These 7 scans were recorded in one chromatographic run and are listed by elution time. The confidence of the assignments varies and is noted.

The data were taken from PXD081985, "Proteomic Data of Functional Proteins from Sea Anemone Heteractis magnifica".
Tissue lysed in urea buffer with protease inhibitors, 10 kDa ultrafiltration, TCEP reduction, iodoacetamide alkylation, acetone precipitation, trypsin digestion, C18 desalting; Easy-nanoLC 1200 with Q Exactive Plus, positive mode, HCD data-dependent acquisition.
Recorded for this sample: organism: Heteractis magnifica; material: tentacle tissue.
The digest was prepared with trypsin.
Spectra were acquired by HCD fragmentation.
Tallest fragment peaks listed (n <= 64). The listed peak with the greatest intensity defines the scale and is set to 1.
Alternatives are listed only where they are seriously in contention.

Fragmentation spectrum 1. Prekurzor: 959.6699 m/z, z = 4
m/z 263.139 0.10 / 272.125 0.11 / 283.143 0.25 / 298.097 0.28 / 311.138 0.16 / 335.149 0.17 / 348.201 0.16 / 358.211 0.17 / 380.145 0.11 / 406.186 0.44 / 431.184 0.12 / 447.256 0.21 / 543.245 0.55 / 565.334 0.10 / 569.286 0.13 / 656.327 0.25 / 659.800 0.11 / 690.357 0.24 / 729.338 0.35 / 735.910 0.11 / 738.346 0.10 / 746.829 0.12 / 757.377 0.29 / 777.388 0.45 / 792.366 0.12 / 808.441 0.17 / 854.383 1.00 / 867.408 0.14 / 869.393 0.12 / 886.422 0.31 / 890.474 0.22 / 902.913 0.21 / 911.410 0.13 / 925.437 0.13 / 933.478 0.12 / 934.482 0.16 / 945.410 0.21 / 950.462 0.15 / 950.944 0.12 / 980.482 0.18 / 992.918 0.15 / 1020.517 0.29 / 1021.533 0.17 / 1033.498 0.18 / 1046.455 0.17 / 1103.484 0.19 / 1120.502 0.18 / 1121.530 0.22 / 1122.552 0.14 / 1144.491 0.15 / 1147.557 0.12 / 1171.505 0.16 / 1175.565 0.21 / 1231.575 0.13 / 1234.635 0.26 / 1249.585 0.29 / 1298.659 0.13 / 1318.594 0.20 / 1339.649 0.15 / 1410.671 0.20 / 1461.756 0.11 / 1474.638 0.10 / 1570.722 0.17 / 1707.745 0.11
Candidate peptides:
#1 RFYFDSETGKC(cam)TPFIYGGC(cam)GGN(deam)GNNFETLHAC(cam)R selected as M+2 [good, 90%]
Matched peaks: y(2) (335.149), y(3) (406.186), y(4) (543.245), y(4)++ (272.125), y(5) (656.327), y(6) (757.377), y(7) (886.422), y(8) (1033.498), y(11) (1318.594), y(11)++ (659.800), y(21)++ (1171.505), b(5) (729.338), b(7) (945.410), b(8) (1046.455), b(9) (1103.484), b(10) (1231.575), b(12)++ (746.829), b(15)++ (925.437), b(26)++ (1474.638), y(7)-NH3 (869.393), internal PFI (358.211)

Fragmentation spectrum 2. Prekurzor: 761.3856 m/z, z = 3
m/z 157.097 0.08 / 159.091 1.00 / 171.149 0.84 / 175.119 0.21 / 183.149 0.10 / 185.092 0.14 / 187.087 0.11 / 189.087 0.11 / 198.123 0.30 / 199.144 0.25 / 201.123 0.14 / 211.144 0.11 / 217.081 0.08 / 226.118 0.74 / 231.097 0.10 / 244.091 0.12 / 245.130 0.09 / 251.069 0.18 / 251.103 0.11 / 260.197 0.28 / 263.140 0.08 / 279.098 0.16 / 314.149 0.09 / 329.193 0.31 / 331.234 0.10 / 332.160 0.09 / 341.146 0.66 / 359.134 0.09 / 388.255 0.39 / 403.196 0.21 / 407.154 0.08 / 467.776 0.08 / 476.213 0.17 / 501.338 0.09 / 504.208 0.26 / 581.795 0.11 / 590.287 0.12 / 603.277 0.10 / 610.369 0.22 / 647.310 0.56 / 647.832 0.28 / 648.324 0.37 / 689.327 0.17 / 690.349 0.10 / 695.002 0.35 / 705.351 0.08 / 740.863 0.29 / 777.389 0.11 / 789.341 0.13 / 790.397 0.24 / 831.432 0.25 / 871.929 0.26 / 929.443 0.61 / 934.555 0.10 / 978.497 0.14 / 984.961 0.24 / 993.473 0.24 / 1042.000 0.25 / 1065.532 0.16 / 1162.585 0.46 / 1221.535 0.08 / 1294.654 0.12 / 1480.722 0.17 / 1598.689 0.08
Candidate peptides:
#1 VVPQDYVAN(deam)MNDRNYIGALK selected as M+1 [good, 90%]
Matched peaks: y(2) (260.197), y(3) (331.234), y(4) (388.255), y(5) (501.338), y(8) (934.555), y(8)++ (467.776), y(11) (1294.654), y(11)++ (647.832), y(12)++ (705.351), y(13) (1480.722), y(13)++ (740.863), y(14)++ (790.397), y(15)++ (871.929), y(16)++ (929.443), y(17)++ (993.473), y(18)++ (1042.000), y(18)+++ (695.002), b(2) (199.144), y(17)-NH3++ (984.961), a(2) (171.149), internal PQD (341.146), internal QDY (407.154), internal PQDY (504.208), internal PQDYV (603.277)

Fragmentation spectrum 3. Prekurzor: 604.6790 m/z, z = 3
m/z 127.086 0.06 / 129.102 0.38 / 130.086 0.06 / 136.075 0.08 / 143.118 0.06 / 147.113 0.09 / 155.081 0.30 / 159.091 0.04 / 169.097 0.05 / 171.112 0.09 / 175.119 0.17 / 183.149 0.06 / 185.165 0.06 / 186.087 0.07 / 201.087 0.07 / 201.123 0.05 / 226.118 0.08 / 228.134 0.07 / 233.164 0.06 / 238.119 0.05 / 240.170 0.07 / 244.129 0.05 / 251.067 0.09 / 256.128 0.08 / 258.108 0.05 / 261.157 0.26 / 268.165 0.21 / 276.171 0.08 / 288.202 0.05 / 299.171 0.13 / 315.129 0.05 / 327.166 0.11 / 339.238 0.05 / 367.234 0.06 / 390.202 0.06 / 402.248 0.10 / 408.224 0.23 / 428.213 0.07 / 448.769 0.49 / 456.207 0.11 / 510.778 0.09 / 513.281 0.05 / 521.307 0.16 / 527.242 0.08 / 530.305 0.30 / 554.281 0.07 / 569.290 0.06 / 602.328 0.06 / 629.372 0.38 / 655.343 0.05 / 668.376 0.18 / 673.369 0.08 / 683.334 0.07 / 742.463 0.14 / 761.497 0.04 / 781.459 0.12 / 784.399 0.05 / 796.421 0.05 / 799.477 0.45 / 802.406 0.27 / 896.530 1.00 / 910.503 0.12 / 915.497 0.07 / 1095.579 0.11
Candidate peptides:
#1 FKAPSAAELPGLVQNIR selected as M+1 [firm, 99%]
Matched peaks: y(1) (175.119), y(2) (288.202), y(3) (402.248), y(4) (530.305), y(5) (629.372), y(6) (742.463), y(7) (799.477), y(8) (896.530), y(8)++ (448.769), b(2) (276.171), b(6) (602.328), b(7) (673.369), b(8) (802.406), b(9) (915.497), b(5)-H2O (513.281), b(8)-H2O (784.399), internal PG-CO (127.086), internal GL-CO (143.118), internal PG (155.081), internal AP (169.097), internal GL (171.112), internal AE (201.087), internal VQ (228.134), internal APS-H2O (238.119), internal APS (256.128), internal LPG (268.165), internal APSA (327.166), internal PGLV (367.234), internal PSAAE (456.207), internal PSAAEL (569.290)

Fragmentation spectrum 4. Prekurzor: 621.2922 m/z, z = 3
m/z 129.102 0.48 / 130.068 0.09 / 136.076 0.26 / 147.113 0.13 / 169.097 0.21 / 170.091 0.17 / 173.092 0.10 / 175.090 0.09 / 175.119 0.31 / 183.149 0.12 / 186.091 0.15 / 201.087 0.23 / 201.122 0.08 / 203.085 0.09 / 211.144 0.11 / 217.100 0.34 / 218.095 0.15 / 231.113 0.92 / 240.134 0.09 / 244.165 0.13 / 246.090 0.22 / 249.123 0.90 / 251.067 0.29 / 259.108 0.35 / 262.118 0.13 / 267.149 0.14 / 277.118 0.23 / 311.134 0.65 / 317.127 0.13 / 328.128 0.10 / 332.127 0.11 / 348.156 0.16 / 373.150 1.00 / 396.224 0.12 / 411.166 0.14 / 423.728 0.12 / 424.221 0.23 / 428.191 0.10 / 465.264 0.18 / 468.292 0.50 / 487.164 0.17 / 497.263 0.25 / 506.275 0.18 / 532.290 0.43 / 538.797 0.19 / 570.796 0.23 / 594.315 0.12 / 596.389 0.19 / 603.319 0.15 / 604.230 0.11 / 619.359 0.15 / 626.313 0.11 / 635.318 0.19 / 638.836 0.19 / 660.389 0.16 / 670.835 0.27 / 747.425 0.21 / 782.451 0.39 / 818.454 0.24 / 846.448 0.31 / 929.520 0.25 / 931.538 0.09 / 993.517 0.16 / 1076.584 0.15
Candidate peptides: no reliable match

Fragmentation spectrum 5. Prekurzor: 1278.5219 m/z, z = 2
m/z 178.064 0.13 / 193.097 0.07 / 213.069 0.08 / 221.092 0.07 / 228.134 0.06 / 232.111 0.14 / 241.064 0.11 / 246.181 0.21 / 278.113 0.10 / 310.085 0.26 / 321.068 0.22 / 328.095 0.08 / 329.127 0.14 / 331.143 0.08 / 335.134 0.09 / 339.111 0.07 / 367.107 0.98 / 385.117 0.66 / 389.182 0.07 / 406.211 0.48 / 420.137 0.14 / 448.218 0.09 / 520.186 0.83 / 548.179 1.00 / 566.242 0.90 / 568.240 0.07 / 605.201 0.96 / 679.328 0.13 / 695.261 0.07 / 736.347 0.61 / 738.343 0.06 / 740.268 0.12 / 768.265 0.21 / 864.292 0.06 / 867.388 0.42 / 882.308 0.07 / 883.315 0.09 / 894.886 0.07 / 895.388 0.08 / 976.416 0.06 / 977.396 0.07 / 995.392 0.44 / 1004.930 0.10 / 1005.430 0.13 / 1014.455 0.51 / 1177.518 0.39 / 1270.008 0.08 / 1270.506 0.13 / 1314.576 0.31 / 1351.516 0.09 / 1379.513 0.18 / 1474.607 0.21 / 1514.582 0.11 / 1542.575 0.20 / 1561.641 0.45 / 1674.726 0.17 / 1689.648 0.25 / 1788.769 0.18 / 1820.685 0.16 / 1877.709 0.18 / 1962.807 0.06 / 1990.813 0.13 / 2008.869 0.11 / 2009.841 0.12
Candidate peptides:
#1 C(pyrocam)PSGYGYNLSC(cam)HYFMGIC(cam)C(cam)VK [fair, 75%]
Matched peaks: y(2) (246.181), y(3) (406.211), y(4) (566.242), y(5) (679.328), y(6) (736.347), y(7) (867.388), y(8) (1014.455), y(9) (1177.518), y(10) (1314.576), y(11) (1474.607), y(12) (1561.641), y(13) (1674.726), y(14) (1788.769), y(14)++ (894.886), y(15)++ (976.416), y(16)++ (1004.930), b(2) (241.064), b(3) (328.095), b(4) (385.117), b(5) (548.179), b(6) (605.201), b(7) (768.265), b(8) (882.308), b(9) (995.392), b(12) (1379.513), b(13) (1542.575), b(14) (1689.648), b(15) (1820.685), b(16) (1877.709), y(3)-NH3 (389.182), b(3)-H2O (310.085), b(4)-H2O (367.107), b(8)-H2O (864.292), a(2) (213.069), a(5) (520.186), a(7) (740.268), a(12) (1351.516), a(13) (1514.582), parent-NH3++ (1270.008), internal GY-CO (193.097), internal GY (221.092), internal NL (228.134), internal YN (278.113), internal C(cam)C(cam) (321.068), internal GIC(cam) (331.143), internal GYN (335.134), internal C(cam)C(cam)V (420.137), internal GYNL (448.218), y(14)++ 13C (895.388), y(16)++ 13C (1005.430), parent-NH3++ 13C (1270.506)

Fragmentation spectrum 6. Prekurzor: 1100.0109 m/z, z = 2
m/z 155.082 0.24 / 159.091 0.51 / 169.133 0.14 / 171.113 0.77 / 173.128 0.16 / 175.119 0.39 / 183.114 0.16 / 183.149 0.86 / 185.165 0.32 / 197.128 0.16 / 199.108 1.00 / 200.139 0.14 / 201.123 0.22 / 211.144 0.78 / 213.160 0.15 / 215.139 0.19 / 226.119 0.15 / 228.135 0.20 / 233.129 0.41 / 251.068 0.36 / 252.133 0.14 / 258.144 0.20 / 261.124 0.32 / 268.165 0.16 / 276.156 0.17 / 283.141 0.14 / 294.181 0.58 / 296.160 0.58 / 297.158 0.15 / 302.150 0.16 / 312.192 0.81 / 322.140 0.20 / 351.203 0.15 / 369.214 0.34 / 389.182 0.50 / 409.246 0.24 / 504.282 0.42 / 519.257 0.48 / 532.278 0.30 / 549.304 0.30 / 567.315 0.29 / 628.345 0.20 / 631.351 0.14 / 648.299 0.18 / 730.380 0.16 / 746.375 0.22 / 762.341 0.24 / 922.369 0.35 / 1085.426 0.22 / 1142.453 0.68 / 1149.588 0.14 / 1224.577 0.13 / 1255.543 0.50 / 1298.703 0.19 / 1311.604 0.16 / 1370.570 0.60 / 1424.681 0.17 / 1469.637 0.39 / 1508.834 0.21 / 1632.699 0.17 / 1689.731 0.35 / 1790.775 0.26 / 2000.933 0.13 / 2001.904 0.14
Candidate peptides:
#1 (+26)-TAPLTGYVDLGYC(cam)NEGWEK [good, 85%]
Matched peaks: y(2) (276.156), y(4) (519.257), y(5) (648.299), y(6) (762.341), y(7) (922.369), y(8) (1085.426), y(9) (1142.453), y(10) (1255.543), y(11) (1370.570), y(12) (1469.637), y(13) (1632.699), y(14) (1689.731), y(15) (1790.775), b(2) (199.108), b(3) (296.160), b(4) (409.246), b(6) (567.315), b(7) (730.380), y(2)-H2O (258.144), b(6)-H2O (549.304), a(2) (171.113), a(3) (268.165), internal PL-CO (183.149), internal LT-H2O (197.128), internal PL (211.144), internal LT (215.139), internal PLT-H2O (294.181), internal PLT (312.192), internal TGY (322.140), internal PLTG (369.214), internal PLTGY (532.278), immonium W (159.091)

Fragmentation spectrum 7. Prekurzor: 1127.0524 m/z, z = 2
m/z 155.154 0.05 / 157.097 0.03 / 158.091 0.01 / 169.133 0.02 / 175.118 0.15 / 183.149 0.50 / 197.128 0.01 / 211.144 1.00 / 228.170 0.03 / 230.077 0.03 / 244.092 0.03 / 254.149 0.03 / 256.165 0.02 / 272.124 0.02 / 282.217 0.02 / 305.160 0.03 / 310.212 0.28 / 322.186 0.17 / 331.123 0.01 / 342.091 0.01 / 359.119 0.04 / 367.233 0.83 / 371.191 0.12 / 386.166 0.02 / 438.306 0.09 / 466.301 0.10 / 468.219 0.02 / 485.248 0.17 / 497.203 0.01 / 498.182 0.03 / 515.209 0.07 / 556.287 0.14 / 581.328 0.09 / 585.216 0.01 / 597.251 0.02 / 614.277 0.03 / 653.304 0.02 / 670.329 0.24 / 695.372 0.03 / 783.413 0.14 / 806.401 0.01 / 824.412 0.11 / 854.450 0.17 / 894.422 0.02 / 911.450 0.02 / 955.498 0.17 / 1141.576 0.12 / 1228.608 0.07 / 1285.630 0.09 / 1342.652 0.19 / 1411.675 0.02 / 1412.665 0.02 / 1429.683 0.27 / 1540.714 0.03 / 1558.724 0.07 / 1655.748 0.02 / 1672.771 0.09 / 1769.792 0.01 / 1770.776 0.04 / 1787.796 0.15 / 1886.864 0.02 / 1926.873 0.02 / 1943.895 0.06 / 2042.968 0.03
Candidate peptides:
#1 (+26)-IAVGVDNESGGSWTALNAYFR [good, 85%]
Matched peaks: y(1) (175.118), y(2) (322.186), y(3) (485.248), y(4) (556.287), y(5) (670.329), y(6) (783.413), y(7) (854.450), y(8) (955.498), y(9) (1141.576), y(10) (1228.608), y(11) (1285.630), y(12) (1342.652), y(13) (1429.683), y(14) (1558.724), y(15) (1672.771), y(16) (1787.796), y(17) (1886.864), y(18) (1943.895), y(19) (2042.968), b(2) (211.144), b(3) (310.212), b(4) (367.233), b(5) (466.301), b(6) (581.328), b(7) (695.372), b(8) (824.412), b(9) (911.450), y(1)-NH3 (158.091), y(2)-NH3 (305.160), y(3)-NH3 (468.219), y(5)-NH3 (653.304), y(13)-H2O (1411.675), y(13)-NH3 (1412.665), y(14)-H2O (1540.714), y(15)-NH3 (1655.748), y(16)-H2O (1769.792), y(16)-NH3 (1770.776), y(18)-NH3 (1926.873), b(8)-H2O (806.401), b(9)-NH3 (894.422), a(2) (183.149), a(3) (282.217), a(5) (438.306), internal VG (157.097), internal DN (230.077), internal NE (244.092), internal VGV (256.165), internal GVD (272.124), internal NES (331.123), internal DNE (359.119), internal VGVD (371.191), internal GVDN (386.166)